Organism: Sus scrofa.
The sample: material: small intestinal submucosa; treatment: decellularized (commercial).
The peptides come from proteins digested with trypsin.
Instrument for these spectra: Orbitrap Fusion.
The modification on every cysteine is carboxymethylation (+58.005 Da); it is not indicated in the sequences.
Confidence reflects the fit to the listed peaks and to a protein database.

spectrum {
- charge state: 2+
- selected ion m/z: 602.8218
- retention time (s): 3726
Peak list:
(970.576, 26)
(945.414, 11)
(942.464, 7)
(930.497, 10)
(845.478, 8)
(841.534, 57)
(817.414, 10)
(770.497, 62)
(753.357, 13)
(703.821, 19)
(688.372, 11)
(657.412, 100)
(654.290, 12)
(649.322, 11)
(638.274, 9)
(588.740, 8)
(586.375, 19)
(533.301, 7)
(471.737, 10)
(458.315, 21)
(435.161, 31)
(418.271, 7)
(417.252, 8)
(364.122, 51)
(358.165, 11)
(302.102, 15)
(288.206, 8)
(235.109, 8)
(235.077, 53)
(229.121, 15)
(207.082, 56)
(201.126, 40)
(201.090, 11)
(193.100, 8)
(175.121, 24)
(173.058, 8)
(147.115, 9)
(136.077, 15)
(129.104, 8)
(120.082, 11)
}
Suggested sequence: M(+31.99)AEAIAQGLIR [85%]
Mods: dioxidation on M1; Chemical formula: C50H89N15O17S; Monoisotopic mass: 1203.6282 Da; Taxon: Sus scrofa; Measured neutral mass: 1203.629 Da; Order not shown by the fragments: M1-A2, G8-L9
What each peak is: y1 at 175.121 | int(AE) at 201.090 | a2 at 207.082 | b2 at 235.077 | y2 at 288.206 | b3 at 364.122 | b4 at 435.161 | y4 at 458.315 | y5 at 586.375 | y6 at 657.412 | y7 at 770.497 | y8 at 841.534 | y9 at 970.576